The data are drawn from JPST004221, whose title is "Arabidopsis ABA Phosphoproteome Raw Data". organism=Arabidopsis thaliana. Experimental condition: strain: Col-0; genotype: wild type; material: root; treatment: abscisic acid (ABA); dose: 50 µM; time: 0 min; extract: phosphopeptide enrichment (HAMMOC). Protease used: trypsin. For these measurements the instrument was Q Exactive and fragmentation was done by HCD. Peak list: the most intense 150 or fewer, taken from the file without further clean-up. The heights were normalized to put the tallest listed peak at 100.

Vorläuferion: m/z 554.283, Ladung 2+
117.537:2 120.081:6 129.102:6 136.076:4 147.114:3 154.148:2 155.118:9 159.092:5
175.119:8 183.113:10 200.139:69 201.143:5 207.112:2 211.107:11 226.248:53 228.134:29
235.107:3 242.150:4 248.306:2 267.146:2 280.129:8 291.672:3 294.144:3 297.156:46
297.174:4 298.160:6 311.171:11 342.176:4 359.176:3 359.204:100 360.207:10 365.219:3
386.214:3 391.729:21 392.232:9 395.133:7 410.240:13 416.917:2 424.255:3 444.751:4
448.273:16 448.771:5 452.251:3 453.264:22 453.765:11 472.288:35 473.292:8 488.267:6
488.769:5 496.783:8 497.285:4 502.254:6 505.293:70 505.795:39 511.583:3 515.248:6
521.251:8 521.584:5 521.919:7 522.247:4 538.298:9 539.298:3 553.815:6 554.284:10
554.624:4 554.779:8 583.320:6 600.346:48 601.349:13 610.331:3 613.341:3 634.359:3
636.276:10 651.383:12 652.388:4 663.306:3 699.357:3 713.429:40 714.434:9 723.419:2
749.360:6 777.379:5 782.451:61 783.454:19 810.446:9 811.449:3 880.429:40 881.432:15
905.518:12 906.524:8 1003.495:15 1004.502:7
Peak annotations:
175.119: y1
359.204: y3
472.288: y4
600.346: y5
713.429: y6
880.429: y7
228.134: b2
395.133: b3
636.276: b5
749.360: b6
342.176: y3-NH3
583.320: y5-NH3
291.672: y5-H2O++
782.451: y7-H3PO4
391.729: y7-H3PO4++
448.273: y8-H3PO4++
211.107: b2-NH3
297.156: b3-H3PO4
410.240: b4-H3PO4
538.298: b5-H3PO4
651.383: b6-H3PO4
200.139: a2
505.293: p-H3PO4++
554.284: p++
242.150: LQ internal
201.143: a2 isotope
298.160: b3-H3PO4 isotope
360.207: y3 isotope
392.232: y7-H3PO4++ isotope
448.771: y8-H3PO4++ isotope
473.292: y4 isotope
505.795: p-H3PO4++ isotope
539.298: b5-H3PO4 isotope
601.349: y5 isotope
652.388: b6-H3PO4 isotope
714.434: y6 isotope
783.454: y7-H3PO4 isotope
881.432: y7 isotope
Best candidate: NLS(ph)LQIPSR
Confidence in the match: 0.99
Lower-ranked matches: -
Modifications: phosphorylation on S3
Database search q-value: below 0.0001